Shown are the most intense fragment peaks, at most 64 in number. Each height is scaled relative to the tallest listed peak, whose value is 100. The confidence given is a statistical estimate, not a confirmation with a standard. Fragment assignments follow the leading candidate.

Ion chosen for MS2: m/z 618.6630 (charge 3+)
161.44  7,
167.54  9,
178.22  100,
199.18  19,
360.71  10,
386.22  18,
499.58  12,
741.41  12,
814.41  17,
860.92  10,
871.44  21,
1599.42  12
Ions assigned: 386.22 (y3 +NPR) | 871.44 (y6 +DQK[GG]) | 814.41 (y12²⁺) | 741.41 (b6) | 199.18 (a2)
Plausible peptides:
1) LLKEQEIEDQK[GG]NPR: 90%
Modified residues: a diglycine remnant of ubiquitin on K11 | Chemical formula: C78H132N24O28 | Theoretical neutral mass: 1852.9643 Da | Precursor mass error: +1.6 ppm | Bonds covered: 4 of 13 | From protein: Serine palmitoyltransferase 1 (SPTLC1, O15269) | Location: 220-233 | Organism: Homo sapiens | Precursor neutral mass: 1852.967 Da | Residues whose order the peaks leave open: K3-E6, I7-E8, D9-K11, N12-R14

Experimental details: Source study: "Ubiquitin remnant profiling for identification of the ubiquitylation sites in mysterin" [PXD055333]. The sample was prepared from Homo sapiens. Experimental condition: strain: HEK293T; material: cells; genotype: mysterin RING finger and ATPase mutant (H4014N/K2426A/K2775A) overexpression; extract: K-ε-GG ubiquitin remnant peptide enrichment. Proteolysis was carried out with trypsin. MS instrument: Orbitrap Fusion Lumos | fragmentation: HCD.